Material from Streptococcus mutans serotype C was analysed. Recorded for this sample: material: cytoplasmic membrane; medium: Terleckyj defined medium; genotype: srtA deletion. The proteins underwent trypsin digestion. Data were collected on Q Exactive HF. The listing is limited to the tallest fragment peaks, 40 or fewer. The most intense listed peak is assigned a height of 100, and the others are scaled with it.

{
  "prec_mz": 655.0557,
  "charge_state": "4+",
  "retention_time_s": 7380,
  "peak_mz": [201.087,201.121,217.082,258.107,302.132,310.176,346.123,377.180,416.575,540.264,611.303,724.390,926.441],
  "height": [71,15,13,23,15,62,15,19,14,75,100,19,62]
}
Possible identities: {"AEGFEATDEEIEKEISDLATEYK": "90%"}
Mods: none; Chemical formula: C113H173N25O46; Precursor error: -1.1 ppm; Share of listed intensity explained: 94%; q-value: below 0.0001; From protein: Trigger factor (tig, Q8CWZ6); Residues: 370-392; Taxon: Streptococcus mutans; Observed mass: 2616.194 Da; Stretches of unproven order: A1-E2, F4-I15, S16-D17, T20-E21, Y22-K23
Peak annotations: 201.087 is b2 | 201.121 is internal IS | 217.082 is internal TD | 258.107 is b3 | 302.132 is internal EAT | 310.176 is y2 | 346.123 is internal TDE | 540.264 is y4 | 611.303 is y5 | 724.390 is y6 | 926.441 is y8